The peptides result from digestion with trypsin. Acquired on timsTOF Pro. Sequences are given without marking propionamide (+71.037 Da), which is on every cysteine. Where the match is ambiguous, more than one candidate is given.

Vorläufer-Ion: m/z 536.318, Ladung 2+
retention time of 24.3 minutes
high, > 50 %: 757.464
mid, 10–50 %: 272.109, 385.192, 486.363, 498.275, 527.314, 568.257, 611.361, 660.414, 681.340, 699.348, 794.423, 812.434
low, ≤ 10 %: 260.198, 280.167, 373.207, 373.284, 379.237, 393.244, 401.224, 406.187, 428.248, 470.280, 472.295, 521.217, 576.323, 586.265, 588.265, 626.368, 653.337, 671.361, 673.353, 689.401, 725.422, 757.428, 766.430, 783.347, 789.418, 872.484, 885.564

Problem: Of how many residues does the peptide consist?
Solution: Residues: 9.

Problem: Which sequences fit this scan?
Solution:
1. EGKPCIIIK, very strong, 99%

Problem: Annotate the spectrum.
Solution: 260.198 [y2], 373.284 [y3], 486.363 [y4], 660.414 [y5], 757.464 [y6], 379.237 [y6++], 885.564 [y7], 586.265 [b5], 699.348 [b6], 812.434 [b7], 568.257 [b5-H2O], 681.340 [b6-H2O], 794.423 [b7-H2O], 527.314 [precursor-H2O++], 272.109 [int PC], 385.192 [int PCI], 401.224 [int CII], 498.275 [int PCII], 611.361 [int PCIII]